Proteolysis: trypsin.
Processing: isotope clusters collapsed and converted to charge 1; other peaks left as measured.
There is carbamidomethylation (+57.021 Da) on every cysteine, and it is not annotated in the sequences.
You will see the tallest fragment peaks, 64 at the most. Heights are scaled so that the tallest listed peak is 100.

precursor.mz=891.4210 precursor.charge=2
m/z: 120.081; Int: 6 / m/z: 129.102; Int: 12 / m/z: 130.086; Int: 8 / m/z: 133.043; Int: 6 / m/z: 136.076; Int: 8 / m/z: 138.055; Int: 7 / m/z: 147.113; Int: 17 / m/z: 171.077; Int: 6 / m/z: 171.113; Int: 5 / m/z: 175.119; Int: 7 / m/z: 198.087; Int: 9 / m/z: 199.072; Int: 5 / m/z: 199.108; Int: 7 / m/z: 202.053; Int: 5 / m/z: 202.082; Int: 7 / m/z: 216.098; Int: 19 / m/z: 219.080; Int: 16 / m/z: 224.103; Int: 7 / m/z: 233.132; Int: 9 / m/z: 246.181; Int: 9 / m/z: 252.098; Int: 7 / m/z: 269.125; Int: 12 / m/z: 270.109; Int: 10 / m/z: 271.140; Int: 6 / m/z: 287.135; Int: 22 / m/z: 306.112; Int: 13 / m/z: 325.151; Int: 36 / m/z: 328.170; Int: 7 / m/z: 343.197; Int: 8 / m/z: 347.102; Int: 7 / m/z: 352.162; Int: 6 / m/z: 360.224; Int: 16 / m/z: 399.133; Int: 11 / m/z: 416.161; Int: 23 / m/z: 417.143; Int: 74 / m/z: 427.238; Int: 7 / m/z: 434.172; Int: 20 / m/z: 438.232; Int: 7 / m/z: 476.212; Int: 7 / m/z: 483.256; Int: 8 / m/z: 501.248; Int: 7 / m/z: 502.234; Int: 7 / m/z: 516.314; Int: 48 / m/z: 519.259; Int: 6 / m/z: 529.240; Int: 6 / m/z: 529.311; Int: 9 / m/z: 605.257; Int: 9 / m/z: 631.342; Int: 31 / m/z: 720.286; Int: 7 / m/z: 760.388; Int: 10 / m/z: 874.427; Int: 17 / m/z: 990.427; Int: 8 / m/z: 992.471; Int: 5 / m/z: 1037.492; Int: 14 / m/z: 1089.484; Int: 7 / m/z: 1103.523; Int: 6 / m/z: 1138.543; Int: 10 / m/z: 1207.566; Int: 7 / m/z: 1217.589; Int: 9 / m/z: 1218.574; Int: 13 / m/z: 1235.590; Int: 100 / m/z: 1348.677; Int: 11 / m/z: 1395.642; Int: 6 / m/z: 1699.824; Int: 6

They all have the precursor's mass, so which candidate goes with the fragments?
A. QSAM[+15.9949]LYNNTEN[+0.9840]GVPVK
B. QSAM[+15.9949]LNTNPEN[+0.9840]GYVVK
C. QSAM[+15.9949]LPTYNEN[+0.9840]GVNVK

The peptide is QSAM[+15.9949]LPTYNEN[+0.9840]GVNVK (C). Counting the matched b and y ions gives 7 for A, 7 for B and 14 for C.

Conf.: 99%
Labelled peaks: 129.102 -> y1-H2O, 130.086 -> y1-NH3, 136.076 -> imm Y, 147.113 -> y1, 171.113 -> PT-CO internal, 198.087 -> b2-H2O, 199.072 -> b2-NH3, 199.108 -> PT internal, 216.098 -> b2, 219.080 -> AM[+15.9949] internal, 246.181 -> y2, 269.125 -> b3-H2O, 270.109 -> b3-NH3, 271.140 -> GVN internal, 287.135 -> b3, 306.112 -> SAM[+15.9949] internal, 343.197 -> y3-NH3, 360.224 -> y3, 416.161 -> b4-H2O, 417.143 -> b4-NH3, 434.172 -> b4, 476.212 -> PTYN internal, 483.256 -> b5-CH4SO, 516.314 -> y5, 529.240 -> b5-H2O, 605.257 -> PTYNE internal, 631.342 -> y6, 720.286 -> PTYNEN[+0.9840] internal, 760.388 -> y7, 874.427 -> y8, 1037.492 -> y9, 1138.543 -> y10, 1217.589 -> y11-H2O, 1218.574 -> y11-NH3, 1235.590 -> y11, 1348.677 -> y12